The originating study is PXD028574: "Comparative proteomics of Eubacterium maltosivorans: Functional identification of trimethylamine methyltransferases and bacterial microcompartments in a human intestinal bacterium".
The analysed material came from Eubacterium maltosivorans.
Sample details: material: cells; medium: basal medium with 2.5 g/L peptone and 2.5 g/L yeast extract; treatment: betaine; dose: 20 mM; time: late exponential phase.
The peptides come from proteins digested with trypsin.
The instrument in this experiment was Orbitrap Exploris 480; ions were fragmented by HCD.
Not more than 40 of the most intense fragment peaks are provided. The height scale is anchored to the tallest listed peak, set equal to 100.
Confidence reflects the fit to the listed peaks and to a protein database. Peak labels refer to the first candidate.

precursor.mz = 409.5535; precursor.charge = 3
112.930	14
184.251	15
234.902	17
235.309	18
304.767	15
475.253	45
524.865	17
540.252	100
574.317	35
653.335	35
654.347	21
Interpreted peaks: 475.253 -> y(4), 574.317 -> y(5), 540.252 -> b(5), 653.335 -> b(6)
Suggested sequence: GRPDNIVEAQK [0.90]
Chemical formula: C51H87N17O18
Theoretical neutral mass: 1225.6415 Da
Error: -2.3 ppm
Intensity explained: 65%
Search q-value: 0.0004
Source protein: Precorrin-3B C(17)-methyltransferase (cobJ, A0A4V1GMD6)
Protein positions: 168-178
Taxon: Eubacterium maltosivorans
Precursor neutral mass: 1225.639 Da
Order taken from the database: G1-N5, E8-K11